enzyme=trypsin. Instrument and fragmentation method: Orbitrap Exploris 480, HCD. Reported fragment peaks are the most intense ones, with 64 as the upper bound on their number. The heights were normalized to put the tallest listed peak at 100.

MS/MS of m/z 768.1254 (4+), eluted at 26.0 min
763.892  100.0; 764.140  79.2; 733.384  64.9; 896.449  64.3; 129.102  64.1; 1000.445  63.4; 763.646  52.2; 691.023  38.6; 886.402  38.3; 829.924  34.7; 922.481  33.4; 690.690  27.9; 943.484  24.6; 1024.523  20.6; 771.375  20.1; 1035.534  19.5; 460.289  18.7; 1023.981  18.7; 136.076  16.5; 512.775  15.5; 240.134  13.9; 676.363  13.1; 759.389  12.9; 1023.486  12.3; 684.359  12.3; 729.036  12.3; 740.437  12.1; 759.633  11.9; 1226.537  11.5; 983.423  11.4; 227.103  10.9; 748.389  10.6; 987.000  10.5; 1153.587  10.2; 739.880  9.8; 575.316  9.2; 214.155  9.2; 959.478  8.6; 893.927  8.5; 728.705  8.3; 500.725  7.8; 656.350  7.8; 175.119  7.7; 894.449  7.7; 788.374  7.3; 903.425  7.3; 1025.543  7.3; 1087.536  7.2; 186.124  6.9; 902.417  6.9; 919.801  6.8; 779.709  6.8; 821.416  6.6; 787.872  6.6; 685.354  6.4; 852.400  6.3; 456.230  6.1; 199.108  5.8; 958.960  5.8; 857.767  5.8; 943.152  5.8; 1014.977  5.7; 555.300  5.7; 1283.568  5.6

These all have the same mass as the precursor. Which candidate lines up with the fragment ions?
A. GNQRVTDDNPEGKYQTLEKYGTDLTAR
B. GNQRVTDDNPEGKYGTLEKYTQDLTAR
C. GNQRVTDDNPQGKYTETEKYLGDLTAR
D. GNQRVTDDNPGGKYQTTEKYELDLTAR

Option A: GNQRVTDDNPEGKYQTLEKYGTDLTAR. Totals of matched b and y ions: 31 for A, 20 for B, 16 for C and 14 for D.

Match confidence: 99%
Matched peaks: 733.384 (y7+), 896.449 (y8+), 1000.445 (b9+), 691.023 (y18+++ 13C), 886.402 (b8+), 829.924 (y14++), 922.481 (y16++), 690.690 (y18+++), 771.375 (b7+), 1035.534 (y18++), 460.289 (y4+), 1023.981 (b18++ 13C), 136.076 (imm. Y), 512.775 (y9++), 676.363 (y6+), 1023.486 (b18++), 684.359 (y12++), 729.036 (y19+++ 13C), 1226.537 (b11+), 983.423 (b9-NH3+), 227.103 (internal PE), 748.389 (y13++), 987.000 (y17++), 1153.587 (y10+), 739.880 (y13-NH3++), 575.316 (y5+), 728.705 (y19+++), 500.725 (b9++), 656.350 (b6+), 175.119 (y1+), 788.374 (b14++ 13C), 1087.536 (b19++), 186.124 (internal GK), 902.417 (b16++), 779.709 (b20+++), 821.416 (y14-NH3++), 787.872 (b14++), 456.230 (b4+), 199.108 (internal PE-CO), 958.960 (b17++), 1014.977 (b18-NH3++), 555.300 (b5+), 1283.568 (b12+)